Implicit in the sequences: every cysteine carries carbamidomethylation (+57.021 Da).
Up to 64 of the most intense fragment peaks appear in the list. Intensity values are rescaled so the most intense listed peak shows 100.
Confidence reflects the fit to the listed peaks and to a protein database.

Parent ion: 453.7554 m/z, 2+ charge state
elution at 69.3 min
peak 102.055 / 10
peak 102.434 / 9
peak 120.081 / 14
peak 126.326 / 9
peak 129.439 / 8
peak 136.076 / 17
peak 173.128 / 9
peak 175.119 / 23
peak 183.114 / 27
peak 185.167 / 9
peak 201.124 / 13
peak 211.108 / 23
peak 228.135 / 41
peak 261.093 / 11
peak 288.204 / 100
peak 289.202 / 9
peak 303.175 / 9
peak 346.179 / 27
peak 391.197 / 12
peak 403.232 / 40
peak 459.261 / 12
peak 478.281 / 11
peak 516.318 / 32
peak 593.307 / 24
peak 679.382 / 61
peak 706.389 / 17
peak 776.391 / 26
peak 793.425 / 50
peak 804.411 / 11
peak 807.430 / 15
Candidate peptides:
- LNYIDLR	possible, 50%
- VQYIDLR	possible, 45%
The evidence is split between these peptides.
Peak assignments for the first candidate:
imm(Y): 136.076
y1: 175.119
b2-NH3: 211.108
b2: 228.135
y2: 288.204
b3: 391.197
y3: 403.232
y4: 516.318
y5: 679.382
y6-NH3: 776.391
y6: 793.425

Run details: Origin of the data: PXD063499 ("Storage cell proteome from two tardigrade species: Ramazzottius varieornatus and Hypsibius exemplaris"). Species listed for the study: Ramazzottius varieornatus and Hypsibius exemplaris. Recorded for this sample: material: storage cells; treatment: starved 48 h. Protease used: trypsin. Acquired on Orbitrap Exploris 480 with HCD.